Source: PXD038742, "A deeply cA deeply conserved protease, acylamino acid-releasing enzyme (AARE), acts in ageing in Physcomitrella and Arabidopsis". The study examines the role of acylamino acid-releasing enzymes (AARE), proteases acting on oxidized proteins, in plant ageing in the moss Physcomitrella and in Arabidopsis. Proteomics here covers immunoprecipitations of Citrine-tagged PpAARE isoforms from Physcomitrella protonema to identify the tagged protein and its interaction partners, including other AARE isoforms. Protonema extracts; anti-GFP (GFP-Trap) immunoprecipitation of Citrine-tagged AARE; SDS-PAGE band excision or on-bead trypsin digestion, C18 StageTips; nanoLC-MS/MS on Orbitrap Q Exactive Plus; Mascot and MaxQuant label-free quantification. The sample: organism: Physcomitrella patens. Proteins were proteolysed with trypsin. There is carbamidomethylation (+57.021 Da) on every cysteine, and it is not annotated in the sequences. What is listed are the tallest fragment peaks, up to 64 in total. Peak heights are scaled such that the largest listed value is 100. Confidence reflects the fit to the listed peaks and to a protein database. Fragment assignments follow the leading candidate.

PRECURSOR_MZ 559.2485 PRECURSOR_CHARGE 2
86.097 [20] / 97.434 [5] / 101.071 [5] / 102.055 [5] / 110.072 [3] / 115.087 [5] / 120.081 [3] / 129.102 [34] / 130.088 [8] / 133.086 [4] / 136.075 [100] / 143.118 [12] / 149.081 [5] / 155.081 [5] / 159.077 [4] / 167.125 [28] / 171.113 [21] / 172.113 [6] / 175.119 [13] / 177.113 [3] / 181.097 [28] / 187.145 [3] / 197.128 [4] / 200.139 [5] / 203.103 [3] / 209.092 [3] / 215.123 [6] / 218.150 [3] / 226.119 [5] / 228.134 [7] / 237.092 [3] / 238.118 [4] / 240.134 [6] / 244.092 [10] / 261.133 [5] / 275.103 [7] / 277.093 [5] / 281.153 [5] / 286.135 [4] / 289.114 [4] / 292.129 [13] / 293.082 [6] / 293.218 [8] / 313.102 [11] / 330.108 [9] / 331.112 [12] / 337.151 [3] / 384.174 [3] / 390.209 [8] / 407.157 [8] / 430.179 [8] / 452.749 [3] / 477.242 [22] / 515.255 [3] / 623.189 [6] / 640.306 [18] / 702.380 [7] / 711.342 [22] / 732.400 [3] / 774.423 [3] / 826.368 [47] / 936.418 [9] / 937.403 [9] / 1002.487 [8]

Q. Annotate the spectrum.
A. 175.119: y1; 390.209: y4; 477.242: y5; 640.306: y6; 711.342: y7; 826.368: y8; 292.129: b2; 407.157: b3; 936.418: y9-H2O; 937.403: y9-NH3; 275.103: b2-NH3; 159.077: int(SA); 244.092: int(QD); 101.071: Q immonium; 136.075: Y immonium

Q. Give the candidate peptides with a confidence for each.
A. YQDAYSSAGR
Probability: 0.99
Close rivals: none found

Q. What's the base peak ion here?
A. The peak at m/z 136.075 comes from Y immonium, that is, the immonium ion of tyrosine.